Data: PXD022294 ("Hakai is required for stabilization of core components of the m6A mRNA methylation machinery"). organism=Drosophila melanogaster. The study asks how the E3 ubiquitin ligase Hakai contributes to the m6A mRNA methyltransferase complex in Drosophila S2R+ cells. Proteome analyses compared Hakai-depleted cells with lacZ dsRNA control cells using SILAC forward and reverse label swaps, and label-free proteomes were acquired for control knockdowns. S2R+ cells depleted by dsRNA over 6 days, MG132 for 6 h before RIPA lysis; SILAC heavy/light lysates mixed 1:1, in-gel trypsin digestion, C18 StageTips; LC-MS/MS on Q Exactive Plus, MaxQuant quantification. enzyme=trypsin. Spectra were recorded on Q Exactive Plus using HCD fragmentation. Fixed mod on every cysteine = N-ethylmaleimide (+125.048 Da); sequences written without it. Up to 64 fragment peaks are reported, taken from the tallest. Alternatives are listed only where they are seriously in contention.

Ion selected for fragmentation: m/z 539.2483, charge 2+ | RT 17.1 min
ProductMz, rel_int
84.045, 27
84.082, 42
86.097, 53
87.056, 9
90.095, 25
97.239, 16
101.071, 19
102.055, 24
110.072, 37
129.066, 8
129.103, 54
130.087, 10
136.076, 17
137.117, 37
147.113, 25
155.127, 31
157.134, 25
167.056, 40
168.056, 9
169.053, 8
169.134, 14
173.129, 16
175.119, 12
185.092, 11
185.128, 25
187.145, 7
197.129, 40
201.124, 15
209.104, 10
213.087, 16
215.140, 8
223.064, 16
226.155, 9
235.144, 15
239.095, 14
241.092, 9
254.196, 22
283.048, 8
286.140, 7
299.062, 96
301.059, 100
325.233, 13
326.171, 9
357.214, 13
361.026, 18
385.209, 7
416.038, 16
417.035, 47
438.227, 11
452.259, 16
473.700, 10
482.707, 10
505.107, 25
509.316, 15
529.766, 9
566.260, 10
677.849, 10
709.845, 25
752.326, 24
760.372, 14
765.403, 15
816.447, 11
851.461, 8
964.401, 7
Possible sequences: no confident match
Precursor neutral mass: 1076.482 Da